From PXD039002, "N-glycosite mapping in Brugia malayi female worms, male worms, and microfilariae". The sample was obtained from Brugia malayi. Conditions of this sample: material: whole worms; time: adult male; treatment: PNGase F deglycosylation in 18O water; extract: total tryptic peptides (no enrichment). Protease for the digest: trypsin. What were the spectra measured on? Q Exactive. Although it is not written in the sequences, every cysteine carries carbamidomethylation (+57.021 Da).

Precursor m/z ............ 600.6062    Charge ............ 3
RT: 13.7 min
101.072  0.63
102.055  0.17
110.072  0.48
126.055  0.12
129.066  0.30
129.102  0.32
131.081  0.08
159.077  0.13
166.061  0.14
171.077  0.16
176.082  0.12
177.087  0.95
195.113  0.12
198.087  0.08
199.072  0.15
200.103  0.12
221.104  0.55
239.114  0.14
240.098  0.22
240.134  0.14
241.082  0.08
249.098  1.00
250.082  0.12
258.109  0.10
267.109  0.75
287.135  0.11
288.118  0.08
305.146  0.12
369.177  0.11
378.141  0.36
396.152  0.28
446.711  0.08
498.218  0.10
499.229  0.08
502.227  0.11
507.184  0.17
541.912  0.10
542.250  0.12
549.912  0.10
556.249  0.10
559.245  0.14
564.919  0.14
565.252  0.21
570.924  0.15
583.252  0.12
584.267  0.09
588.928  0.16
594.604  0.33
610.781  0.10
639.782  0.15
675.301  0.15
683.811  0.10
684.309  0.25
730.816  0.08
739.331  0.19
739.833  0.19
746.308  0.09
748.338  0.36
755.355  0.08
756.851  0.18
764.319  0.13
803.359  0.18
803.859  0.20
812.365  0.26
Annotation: immonium Q = 101.072 | a1 = 102.055 | immonium H = 110.072 | y2-H2O = 159.077 | y2 = 177.087 | AQ internal = 200.103 | a2 = 239.114 | EQ-H2O internal = 240.098 | b2-H2O = 249.098 | EQ internal = 258.109 | b2 = 267.109 | y3-H2O = 287.135 | y3-NH3 = 288.118 | y3 = 305.146 | b3-H2O = 378.141 | b3 = 396.152 | b7-H2O++ = 446.711 | b4-H2O = 507.184 | b9++ = 584.267 | precursor-H2O+++ = 594.604 | b10-H2O++ = 639.782 | b11-H2O++ = 675.301 | b11++ = 684.309 | b12-H2O++ = 739.331 | b12-H2O++ M+1 = 739.833 | b12++ = 748.338 | b6-H2O = 764.319 | b13-H2O++ = 803.359 | b13-NH3++ = 803.859 | b13++ = 812.365
Call: EHEEKEKEQEAQQSA
ID confidence: highly likely
Could also be: nothing close
Matched intensity: 63% | Protein's organism: Brugia malayi | Precursor neutral mass: 1798.797 Da